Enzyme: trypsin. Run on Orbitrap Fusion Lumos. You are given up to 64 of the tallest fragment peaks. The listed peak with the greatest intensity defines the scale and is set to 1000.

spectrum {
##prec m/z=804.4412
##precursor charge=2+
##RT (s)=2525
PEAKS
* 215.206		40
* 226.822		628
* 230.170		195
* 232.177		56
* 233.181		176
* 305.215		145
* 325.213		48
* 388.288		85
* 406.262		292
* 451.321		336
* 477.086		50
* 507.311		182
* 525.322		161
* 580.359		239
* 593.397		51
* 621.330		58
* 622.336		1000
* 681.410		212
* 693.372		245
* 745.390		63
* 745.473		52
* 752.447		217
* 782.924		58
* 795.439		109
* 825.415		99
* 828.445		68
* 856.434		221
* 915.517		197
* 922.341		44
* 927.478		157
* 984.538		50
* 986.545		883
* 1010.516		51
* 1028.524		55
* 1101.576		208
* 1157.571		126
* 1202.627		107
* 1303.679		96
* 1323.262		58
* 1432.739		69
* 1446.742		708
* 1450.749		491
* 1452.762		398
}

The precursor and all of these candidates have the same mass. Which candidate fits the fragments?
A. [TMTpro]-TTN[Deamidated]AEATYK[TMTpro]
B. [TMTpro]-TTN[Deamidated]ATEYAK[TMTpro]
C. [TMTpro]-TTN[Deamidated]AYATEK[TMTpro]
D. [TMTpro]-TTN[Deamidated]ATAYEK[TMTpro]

[TMTpro]-TTN[Deamidated]AYATEK[TMTpro], labeled C.

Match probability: 99%
Peaks accounted for:
  622.336 b3
  986.545 y6
  451.321 y1
  406.262 b1
  693.372 b4
  580.359 y2
  856.434 b5
  752.447 y4
  681.410 y3
  1101.576 y7
  915.517 y5
  507.311 b2
  927.478 b6
  305.215 cleaved tag
  1157.571 b8
  795.439 precursor-18(2+)
  1202.627 y8
  828.445 a5
  1028.524 b7
  1010.516 b7-18